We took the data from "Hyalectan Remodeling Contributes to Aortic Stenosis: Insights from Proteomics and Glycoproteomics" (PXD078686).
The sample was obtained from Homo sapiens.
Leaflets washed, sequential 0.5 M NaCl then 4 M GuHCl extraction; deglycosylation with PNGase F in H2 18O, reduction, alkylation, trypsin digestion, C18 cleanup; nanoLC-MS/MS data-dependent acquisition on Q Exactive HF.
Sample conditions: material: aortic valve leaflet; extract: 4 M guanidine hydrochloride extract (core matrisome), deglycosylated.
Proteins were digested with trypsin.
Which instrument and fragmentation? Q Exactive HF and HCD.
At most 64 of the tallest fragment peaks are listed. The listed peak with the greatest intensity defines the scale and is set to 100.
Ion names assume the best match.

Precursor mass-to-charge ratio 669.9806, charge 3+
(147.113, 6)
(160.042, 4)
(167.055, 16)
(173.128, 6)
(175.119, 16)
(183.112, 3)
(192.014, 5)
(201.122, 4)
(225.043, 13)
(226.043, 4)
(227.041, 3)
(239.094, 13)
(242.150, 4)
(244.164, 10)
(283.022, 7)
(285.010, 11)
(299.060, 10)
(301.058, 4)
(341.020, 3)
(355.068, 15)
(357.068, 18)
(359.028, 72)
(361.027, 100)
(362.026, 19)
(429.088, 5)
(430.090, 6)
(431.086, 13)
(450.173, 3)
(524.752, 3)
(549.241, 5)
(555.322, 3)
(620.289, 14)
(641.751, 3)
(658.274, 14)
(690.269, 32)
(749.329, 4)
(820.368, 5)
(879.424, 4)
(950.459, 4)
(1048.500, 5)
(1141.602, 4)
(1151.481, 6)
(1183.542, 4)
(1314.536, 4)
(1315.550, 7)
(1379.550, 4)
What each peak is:
m/z 175.12: y1 +R
m/z 450.17: y3 +C[Carbamidomethyl]D
m/z 549.24: y4 +V
m/z 620.29: y5 +A
m/z 749.33: y6 +E
m/z 820.37: y7 +A
m/z 1151.48: y10 +MAE
m/z 1314.54: y11 +Y
m/z 242.15: b3 +GAL
Best candidate: GALLTTHYMAEAEAVC[Carbamidomethyl]DR
Confidence: very likely
Other contenders: n/a
Modifications: carbamidomethylation on C16
Elemental formula: C84H134N24O29S2
Precursor error: +0.5 ppm
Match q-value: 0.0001
Stretches of unproven order: G1-L3, L4-H7, M9-E11, C16-D17